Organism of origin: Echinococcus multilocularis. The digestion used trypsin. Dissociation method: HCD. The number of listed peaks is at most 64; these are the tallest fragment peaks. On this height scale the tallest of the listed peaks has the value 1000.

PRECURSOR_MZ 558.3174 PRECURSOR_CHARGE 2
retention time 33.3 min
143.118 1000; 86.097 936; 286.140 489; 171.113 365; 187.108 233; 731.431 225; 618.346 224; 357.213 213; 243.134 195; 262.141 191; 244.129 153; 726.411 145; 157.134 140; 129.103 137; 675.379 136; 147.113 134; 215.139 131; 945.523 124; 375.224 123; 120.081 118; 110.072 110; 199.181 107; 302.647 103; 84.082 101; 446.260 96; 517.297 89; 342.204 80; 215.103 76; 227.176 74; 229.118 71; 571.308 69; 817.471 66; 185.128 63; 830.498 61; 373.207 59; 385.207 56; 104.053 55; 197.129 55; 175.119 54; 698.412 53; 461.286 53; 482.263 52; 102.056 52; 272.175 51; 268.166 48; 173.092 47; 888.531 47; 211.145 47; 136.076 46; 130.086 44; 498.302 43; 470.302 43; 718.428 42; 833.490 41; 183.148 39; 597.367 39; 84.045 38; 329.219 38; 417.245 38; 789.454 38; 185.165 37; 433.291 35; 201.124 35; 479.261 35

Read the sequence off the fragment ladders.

Converting the precursor at m/z 558.3174 (2+) to neutral mass gives 1114.620 Da.

y ladder (C-terminus first), start = water + proton (19.018):
y1 147.113: +128.095 = K
y2 262.141: +115.028 = D
y3 375.224: +113.083 = L/I
y4 446.260: +71.036 = A
y5 517.297: +71.037 = A
y6 618.346: +101.049 = T
y7 731.431: +113.085 = L/I
y8 830.498: +99.067 = V
y9 945.523: +115.025 = D
From the final y ion to the full peptide (MH+): 170.10 = a mass that would fit A + V, or G + L/I

The b series goes from the N-terminus, and its starting value is a proton (1.007):
b2 171.113: +170.106 = a mass that would fit A + V, or G + L/I
b3 286.140: +115.027 = D
b4 385.207: +99.067 = V

Sequence with mass gaps: <gap 170.106>DVLTAALDK. Each L may be isoleucine.

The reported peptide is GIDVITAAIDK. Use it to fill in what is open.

The gap of 170.106 is GI, calculated 170.106.
The whole peptide comes to 1114.623 Da, against 1114.620 measured.

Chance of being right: 0.99
Interpreted peaks: 143.118 a2; 86.097 L/I immonium; 286.140 b3; 171.113 b2; 187.108 internal DV-28; 731.431 y7; 618.346 y6; 357.213 y3-18; 262.141 y2; 244.129 y2-18; 157.134 internal AI-28; 129.103 y1-18; 147.113 y1; 215.139 internal IT; 945.523 y9; 375.224 y3; 84.082 K-17 immonium; 446.260 y4; 517.297 y5; 215.103 internal DV; 229.118 internal ID; 185.128 internal AI; 830.498 y8; 385.207 b4; 197.129 internal IT-18; 173.092 internal TA; 130.086 y1-17; 201.124 internal ID-28
Probably co-isolated: LREVVELPLLHPEK, charge 3, m/z 558.00; its peaks: 373.207 y3; 498.302 b4; 726.411 b6; 833.490 y7